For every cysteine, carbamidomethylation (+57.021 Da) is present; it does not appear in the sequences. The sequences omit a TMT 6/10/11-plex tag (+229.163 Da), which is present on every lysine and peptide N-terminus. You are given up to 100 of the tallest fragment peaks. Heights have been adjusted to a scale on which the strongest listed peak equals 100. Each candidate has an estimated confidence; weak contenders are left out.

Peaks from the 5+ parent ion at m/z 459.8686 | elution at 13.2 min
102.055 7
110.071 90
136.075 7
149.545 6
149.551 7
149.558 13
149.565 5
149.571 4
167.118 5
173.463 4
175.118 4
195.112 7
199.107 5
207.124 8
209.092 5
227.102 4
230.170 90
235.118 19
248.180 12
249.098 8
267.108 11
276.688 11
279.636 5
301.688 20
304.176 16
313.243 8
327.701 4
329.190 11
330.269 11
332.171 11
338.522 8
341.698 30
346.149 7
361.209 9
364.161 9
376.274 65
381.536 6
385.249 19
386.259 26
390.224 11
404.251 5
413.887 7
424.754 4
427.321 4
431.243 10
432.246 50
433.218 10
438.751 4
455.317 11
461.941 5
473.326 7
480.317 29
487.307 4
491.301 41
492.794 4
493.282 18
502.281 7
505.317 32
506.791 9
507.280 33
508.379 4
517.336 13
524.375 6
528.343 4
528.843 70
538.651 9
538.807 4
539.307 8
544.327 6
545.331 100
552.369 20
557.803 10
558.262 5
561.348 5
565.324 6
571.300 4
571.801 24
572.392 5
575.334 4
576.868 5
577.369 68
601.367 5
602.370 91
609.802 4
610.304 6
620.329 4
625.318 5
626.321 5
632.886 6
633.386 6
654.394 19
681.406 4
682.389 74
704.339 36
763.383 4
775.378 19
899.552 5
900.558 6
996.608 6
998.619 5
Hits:
1. MALHPPHEPPKPEK [secure]
Mods: only the fixed ones; Chemical formula: C97[13C]12H174N23[15N]3O25S; Calculated mass: 2294.3178 Da; Precursor mass error: -4.9 ppm; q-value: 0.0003; Taxon: Chaetomium thermophilum; Observed mass: 2294.307 Da
Ion assignments: 102.055 is immonium E | 110.071 is immonium H | 167.118 is int(PP-CO) | 195.112 is int(PP) | 199.107 is int(EP-CO) | 207.124 is int(HP-CO) | 209.092 is int(EP-H2O) | 227.102 is int(EP) | 230.170 is intact tag | 235.118 is int(HP) | 249.098 is int(HE-H2O) | 267.108 is int(HE) | 301.688 is y3^2 | 332.171 is int(HPP) | 338.522 is b7^3 | 341.698 is b4^2 | 346.149 is int(PHE-H2O) | 361.209 is b1 | 364.161 is int(PHE) | 376.274 is y1 | 381.536 is b8^3 | 385.249 is y6^3 | 390.224 is b5^2 | 404.251 is a2 | 413.887 is b9^3 | 427.321 is int(PK-CO) | 432.246 is b2 | 438.751 is b6^2 | 455.317 is int(PK) | 480.317 is y4^2 | 487.307 is y2-H2O | 505.317 is y2 | 507.280 is b7^2 | 517.336 is a3 | 528.843 is y5^2 | 538.651 is y10^3 | 545.331 is b3 | 552.369 is int(PPK) | 558.262 is int(PPHEP) | 565.324 is b11^3 | 571.801 is b8^2 | 577.369 is y6^2 | 602.370 is y3 | 620.329 is b9^2 | 632.886 is y7-H2O^2 | 633.386 is y7-H2O^2 isotope | 654.394 is a4 | 682.389 is b4

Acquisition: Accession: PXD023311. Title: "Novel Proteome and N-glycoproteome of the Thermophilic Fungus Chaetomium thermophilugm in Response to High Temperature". Organism(s): Thermochaetoides thermophila. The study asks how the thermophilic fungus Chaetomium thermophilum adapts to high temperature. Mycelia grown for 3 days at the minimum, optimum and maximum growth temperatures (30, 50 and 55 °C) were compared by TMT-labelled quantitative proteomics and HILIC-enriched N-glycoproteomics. Sample details: strain: CGMCC 3.17990; material: mycelium; medium: CCM medium; time: 3 days growth; temperature: 30, 50 and 55 °C mixed in one TMT set; fraction: 8. The sample was digested using trypsin. For these measurements the instrument was Q Exactive Plus and fragmentation was done by HCD.